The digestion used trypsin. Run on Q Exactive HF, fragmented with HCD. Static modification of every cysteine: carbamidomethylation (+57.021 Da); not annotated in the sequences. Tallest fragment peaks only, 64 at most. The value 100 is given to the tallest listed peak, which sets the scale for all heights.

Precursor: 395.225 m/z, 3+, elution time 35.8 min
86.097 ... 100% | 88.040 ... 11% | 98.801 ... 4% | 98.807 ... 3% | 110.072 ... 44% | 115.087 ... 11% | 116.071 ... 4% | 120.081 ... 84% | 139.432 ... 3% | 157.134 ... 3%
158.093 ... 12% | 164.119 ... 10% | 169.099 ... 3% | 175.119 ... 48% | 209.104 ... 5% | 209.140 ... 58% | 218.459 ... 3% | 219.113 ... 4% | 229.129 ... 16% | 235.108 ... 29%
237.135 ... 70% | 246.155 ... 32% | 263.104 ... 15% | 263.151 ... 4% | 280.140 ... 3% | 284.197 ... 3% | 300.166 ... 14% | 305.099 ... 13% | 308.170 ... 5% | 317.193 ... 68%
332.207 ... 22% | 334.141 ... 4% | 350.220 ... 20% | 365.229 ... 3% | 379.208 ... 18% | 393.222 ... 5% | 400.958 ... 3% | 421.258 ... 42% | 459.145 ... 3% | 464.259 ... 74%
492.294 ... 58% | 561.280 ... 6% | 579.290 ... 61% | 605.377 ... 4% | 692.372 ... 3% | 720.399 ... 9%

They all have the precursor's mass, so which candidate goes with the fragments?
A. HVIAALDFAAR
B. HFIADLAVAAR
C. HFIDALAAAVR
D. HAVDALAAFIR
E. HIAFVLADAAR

Best fit: A
In terms of matched b and y ions, the counts are 12 for A, 3 for B, 1 for C, 3 for D and 3 for E.

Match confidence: confident, 99%
Annotation: 86.097 is immonium L/I, 88.040 is immonium D, 110.072 is immonium H, 120.081 is immonium F, 158.093 is y1-NH3, 175.119 is y1, 209.140 is a2, 219.113 is FA internal, 229.129 is y2-NH3, 235.108 is DF-CO internal, 237.135 is b2, 246.155 is y2, 263.104 is DF internal, 284.197 is VIA internal, 300.166 is y3-NH3, 317.193 is y3, 332.207 is b3-H2O, 334.141 is DFA internal, 350.220 is b3, 421.258 is b4, 464.259 is y4, 492.294 is b5, 561.280 is y5-H2O, 579.290 is y5, 605.377 is b6, 692.372 is y6, 720.399 is b7